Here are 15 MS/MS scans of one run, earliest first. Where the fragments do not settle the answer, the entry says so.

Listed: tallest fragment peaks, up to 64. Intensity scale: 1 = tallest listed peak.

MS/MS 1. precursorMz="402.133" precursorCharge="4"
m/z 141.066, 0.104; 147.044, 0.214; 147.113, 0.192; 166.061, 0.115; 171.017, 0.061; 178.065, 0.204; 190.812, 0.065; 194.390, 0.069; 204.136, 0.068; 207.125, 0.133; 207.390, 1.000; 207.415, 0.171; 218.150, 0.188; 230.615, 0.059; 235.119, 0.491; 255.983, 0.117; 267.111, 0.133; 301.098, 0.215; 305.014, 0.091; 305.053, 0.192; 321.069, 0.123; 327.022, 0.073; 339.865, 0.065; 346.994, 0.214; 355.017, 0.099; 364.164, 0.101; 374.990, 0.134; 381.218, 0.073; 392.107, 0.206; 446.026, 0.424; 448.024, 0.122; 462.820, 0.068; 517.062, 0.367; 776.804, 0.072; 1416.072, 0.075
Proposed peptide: unknown

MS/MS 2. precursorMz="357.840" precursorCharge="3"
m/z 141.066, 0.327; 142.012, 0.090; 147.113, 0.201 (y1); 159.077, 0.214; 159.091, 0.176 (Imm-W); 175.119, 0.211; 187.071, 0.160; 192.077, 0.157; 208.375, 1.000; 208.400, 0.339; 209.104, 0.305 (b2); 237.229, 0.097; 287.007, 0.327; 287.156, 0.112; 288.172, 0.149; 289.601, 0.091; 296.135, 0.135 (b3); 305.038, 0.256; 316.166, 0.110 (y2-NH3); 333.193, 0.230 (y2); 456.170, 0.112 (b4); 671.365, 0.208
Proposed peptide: AHSC[Carbamidomethyl]PSVWK
P(correct): 90%
Chemical formula: C47H70N14O13S
Explained intensity: 25%
Backbone bonds with an ion: 5 of 8
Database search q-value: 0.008
Protein: Vitamin K-dependent protein S (PROS1, P07225)

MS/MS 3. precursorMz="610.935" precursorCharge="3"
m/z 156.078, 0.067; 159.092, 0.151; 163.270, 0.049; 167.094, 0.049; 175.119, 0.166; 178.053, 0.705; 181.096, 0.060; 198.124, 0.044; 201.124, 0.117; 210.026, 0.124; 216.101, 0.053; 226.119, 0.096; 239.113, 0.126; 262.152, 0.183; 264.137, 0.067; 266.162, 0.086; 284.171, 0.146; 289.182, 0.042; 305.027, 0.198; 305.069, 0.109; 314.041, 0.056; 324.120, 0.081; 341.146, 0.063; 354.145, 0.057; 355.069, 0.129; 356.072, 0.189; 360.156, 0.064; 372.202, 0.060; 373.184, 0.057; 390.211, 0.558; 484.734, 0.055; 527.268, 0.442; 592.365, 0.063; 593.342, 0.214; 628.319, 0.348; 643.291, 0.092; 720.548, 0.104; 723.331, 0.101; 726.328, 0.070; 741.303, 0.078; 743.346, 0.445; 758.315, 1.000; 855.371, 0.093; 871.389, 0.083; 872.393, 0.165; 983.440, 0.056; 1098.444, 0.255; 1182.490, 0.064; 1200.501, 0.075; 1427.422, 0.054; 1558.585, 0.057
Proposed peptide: unidentified

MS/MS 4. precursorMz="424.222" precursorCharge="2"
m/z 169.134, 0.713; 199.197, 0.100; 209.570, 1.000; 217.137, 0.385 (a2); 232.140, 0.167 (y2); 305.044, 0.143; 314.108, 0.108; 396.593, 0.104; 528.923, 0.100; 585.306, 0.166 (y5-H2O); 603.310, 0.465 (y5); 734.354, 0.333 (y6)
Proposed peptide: IMELEGR
P(correct): 85%
Also possible: none of these (15%)
Chemical formula: C35H62N10O12S
Explained intensity: 40%
Backbone bonds with an ion: 3 of 6
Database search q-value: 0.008
Protein: Golgi membrane protein 1 (GOLM1, Q8NBJ4)

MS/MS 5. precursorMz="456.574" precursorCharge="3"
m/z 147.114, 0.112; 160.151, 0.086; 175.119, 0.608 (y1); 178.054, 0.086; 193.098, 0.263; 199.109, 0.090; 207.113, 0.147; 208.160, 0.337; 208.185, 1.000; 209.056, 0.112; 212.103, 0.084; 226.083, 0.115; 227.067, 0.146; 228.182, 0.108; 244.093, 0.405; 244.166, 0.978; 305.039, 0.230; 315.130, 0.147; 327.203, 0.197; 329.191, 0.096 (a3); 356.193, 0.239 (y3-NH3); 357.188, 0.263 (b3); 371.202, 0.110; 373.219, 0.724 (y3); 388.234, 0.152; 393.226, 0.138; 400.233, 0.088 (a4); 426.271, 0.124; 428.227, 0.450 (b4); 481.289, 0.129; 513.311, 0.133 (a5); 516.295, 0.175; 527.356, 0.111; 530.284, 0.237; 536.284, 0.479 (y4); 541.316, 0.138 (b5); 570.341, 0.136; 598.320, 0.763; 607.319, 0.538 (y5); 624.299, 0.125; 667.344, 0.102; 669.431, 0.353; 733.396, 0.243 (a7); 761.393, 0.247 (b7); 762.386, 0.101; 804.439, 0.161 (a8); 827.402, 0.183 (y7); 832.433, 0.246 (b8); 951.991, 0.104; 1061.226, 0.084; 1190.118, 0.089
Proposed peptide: RAEAIGYAYPTR
P(correct): 99%
Chemical formula: C61H94N18O18
Explained intensity: 39%
Backbone bonds with an ion: 7 of 11
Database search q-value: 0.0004
Protein: UPF0764 protein C16orf89 (C16orf89, Q6UX73)

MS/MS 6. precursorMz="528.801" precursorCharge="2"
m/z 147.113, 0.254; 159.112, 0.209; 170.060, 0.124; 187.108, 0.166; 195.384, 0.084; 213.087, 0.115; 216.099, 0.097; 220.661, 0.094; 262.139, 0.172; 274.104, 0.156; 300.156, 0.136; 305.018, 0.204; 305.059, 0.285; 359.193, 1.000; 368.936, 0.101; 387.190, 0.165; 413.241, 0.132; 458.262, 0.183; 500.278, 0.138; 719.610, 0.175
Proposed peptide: unknown

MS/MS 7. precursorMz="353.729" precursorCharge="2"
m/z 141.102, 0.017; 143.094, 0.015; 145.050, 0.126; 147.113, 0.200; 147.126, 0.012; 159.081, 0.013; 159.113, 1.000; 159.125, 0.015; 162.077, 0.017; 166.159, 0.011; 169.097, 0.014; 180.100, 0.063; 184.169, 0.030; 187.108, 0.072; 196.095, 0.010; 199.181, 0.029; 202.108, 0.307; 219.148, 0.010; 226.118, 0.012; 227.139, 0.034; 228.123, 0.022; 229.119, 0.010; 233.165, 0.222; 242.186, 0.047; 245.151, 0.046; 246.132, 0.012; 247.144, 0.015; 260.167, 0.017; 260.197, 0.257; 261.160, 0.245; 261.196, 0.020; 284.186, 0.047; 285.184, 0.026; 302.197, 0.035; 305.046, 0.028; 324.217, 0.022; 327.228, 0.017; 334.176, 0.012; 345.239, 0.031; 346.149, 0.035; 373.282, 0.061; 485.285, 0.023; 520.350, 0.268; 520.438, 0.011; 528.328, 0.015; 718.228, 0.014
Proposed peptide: no confident match

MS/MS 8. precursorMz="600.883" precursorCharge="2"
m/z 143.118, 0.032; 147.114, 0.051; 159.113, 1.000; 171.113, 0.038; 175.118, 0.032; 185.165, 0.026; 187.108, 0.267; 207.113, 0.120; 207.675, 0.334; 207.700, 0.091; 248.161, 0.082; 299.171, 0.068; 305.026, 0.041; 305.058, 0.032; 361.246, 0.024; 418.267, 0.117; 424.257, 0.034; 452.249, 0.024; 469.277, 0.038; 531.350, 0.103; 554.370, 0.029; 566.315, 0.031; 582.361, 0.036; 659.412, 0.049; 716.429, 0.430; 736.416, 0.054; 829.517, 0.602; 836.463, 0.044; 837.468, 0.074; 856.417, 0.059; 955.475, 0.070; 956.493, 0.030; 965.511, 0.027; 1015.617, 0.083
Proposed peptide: unidentified

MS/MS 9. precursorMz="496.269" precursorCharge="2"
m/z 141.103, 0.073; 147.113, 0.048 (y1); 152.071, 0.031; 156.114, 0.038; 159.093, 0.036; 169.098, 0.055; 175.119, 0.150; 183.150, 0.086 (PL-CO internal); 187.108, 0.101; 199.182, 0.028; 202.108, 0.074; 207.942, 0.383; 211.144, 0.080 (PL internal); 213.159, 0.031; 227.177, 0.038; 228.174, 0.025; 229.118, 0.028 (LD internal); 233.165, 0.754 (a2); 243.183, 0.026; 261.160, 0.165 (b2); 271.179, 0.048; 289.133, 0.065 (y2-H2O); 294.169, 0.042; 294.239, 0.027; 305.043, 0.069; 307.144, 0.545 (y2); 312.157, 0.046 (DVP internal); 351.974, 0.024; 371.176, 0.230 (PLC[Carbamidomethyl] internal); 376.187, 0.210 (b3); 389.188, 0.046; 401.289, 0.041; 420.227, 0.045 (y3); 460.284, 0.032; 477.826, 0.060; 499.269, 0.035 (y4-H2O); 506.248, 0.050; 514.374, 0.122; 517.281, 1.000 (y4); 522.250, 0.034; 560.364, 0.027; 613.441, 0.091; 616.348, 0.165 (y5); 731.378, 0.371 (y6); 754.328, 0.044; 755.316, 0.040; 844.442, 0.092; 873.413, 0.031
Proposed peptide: FLDVPLC[Carbamidomethyl]K
P(correct): 99%
Chemical formula: C46H74N10O12S
Explained intensity: 66%
Backbone bonds with an ion: 6 of 7
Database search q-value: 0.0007

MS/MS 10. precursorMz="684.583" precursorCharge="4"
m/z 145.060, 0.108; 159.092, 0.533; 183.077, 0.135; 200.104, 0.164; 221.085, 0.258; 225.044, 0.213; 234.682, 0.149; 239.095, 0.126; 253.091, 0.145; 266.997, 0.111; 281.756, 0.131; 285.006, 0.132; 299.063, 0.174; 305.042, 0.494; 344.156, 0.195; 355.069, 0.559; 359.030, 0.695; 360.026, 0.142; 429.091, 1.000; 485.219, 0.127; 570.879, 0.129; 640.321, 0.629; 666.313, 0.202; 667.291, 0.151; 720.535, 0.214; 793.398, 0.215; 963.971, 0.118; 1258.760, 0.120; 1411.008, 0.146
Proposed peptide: unknown

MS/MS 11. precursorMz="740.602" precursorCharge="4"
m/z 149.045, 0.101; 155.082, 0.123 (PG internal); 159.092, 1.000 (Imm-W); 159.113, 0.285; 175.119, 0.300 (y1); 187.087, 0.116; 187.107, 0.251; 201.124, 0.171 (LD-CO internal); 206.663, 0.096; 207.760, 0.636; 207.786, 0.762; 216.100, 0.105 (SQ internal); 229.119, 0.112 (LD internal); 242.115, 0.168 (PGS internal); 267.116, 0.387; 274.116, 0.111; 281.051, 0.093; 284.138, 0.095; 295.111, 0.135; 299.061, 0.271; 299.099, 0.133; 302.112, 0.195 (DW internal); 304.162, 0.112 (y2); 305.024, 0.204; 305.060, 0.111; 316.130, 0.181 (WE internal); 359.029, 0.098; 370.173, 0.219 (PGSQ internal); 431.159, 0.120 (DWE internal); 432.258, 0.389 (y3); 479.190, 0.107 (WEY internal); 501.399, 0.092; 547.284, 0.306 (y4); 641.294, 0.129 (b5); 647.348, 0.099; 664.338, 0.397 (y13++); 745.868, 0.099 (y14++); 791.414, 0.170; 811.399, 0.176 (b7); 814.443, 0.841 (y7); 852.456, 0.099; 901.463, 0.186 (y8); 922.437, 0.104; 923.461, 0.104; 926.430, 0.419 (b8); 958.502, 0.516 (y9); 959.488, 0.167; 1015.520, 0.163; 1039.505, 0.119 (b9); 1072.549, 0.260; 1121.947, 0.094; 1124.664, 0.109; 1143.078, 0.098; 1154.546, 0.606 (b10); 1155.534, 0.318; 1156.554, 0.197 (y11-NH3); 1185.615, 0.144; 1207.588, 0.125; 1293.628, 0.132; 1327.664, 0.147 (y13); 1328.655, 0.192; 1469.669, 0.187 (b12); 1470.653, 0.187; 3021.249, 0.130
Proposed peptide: KYSFDGLDLDWEYPGSQGSPAVDKER
P(correct): 99%
Chemical formula: C132H191N33O45
Explained intensity: 53%
Backbone bonds with an ion: 14 of 25
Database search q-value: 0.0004
Protein: Chitotriosidase-1 (CHIT1, Q13231)

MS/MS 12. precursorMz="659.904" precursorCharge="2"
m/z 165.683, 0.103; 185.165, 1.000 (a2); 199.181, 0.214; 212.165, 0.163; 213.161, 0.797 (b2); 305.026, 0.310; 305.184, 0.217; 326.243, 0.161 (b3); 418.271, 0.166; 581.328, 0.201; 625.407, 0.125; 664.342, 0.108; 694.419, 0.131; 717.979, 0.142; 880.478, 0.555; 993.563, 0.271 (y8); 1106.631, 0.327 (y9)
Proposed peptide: VLLELYIKEAK
P(correct): 45%
Also possible: none of these (55%)

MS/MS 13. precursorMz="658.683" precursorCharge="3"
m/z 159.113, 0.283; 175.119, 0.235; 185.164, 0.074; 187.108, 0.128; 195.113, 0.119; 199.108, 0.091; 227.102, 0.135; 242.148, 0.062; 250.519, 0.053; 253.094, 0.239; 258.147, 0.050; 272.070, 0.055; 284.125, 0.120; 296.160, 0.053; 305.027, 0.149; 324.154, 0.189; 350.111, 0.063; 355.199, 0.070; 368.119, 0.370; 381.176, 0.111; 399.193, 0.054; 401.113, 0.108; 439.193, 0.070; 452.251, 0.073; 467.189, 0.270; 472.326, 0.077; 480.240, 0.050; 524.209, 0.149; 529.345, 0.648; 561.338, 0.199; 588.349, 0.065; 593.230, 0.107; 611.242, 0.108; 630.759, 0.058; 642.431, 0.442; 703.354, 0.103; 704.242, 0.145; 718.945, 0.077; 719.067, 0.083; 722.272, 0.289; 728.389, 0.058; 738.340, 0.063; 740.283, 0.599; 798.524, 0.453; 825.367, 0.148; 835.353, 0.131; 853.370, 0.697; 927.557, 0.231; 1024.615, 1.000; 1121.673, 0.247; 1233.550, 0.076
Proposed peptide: no confident match

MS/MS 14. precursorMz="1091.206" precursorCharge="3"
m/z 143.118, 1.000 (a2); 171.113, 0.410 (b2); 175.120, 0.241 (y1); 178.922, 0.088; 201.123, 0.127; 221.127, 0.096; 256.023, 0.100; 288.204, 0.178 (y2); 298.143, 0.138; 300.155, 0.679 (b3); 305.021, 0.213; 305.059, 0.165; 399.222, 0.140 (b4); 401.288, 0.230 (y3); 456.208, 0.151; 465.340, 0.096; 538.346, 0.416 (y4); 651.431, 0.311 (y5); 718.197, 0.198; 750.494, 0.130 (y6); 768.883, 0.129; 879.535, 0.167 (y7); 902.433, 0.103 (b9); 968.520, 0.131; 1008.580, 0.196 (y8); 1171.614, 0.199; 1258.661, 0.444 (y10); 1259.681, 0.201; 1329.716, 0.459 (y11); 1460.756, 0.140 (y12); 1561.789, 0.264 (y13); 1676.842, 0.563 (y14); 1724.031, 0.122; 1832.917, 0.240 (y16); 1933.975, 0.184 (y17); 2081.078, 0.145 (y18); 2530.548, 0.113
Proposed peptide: GIEVSSSELGMTFTGVDTMASYEEVLHLLR
P(correct): 99%
Chemical formula: C142H227N35O49S2
Explained intensity: 75%
Backbone bonds with an ion: 20 of 29
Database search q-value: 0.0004
Protein: Calsyntenin-1 (CLSTN1, O94985)

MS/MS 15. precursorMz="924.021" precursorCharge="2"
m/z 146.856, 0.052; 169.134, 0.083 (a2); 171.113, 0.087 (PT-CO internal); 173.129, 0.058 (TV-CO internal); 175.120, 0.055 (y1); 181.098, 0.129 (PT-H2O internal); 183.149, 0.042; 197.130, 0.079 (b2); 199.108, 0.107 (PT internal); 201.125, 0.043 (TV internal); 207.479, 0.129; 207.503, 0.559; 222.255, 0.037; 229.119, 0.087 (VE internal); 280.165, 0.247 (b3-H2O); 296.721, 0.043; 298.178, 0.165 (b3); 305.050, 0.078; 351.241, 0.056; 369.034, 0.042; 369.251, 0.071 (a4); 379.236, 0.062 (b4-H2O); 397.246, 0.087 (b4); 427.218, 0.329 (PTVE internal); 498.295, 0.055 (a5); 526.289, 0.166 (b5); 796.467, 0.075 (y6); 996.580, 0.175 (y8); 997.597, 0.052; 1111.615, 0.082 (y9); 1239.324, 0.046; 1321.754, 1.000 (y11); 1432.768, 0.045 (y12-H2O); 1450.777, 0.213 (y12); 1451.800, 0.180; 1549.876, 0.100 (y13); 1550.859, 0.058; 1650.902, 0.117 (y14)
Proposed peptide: VPTVEPLDSLTLFLFR
P(correct): 99%
Chemical formula: C88H139N19O24
Explained intensity: 73%
Backbone bonds with an ion: 8 of 15
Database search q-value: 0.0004
Protein: Intercellular adhesion molecule 2 (ICAM2, P13598)

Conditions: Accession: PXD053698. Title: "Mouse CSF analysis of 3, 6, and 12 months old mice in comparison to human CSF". The study's record names Homo sapiens and Mus musculus. The study develops an improved cisterna magna sampling method that yields larger volumes of blood-free cerebrospinal fluid from individual mice. Mouse CSF from wild-type mice at 3, 6 and 12 months, including repeated sampling of the same mice, was profiled by label-free proteomics and compared with human CSF from subjects without neurological disease. The protein sample was treated with trypsin for digestion. Spectra were recorded on Q Exactive using HCD fragmentation.